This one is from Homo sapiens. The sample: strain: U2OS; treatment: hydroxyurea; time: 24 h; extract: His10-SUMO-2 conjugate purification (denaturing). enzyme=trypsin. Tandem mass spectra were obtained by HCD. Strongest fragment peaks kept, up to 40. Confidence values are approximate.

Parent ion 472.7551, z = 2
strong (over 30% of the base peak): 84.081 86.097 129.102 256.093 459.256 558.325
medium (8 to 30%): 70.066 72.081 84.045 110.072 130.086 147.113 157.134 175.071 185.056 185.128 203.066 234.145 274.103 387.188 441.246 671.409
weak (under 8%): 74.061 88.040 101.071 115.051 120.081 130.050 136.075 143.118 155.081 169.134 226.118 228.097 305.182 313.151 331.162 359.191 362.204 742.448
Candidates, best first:
  DSALVPGASK (99%)
Modified residues: none | Error: -1.9 ppm | Share of listed intensity explained: 87% | From protein: AT-rich interactive domain-containing protein 5B (ARID5B, Q14865) | Location: 552-561 | Neutral mass: 943.496 Da | Order not fixed by the main ion series: D1-S2
Fragment ions: 70.066 (imm. P), 72.081 (imm. V), 84.081 (imm. K-NH3), 86.097 (imm. L/I), 88.040 (a1), 129.102 (y1-H2O), 130.086 (y1-NH3), 147.113 (y1), 155.081 (internal PG), 157.134 (internal AL-CO), 175.071 (a2), 185.056 (b2-H2O), 185.128 (internal AL), 203.066 (b2), 226.118 (internal PGA), 234.145 (y2), 256.093 (b3-H2O), 274.103 (b3), 305.182 (y3), 313.151 (internal PGAS), 359.191 (a4), 362.204 (y4), 387.188 (b4), 441.246 (y5-H2O), 459.256 (y5), 558.325 (y6), 671.409 (y7), 742.448 (y8)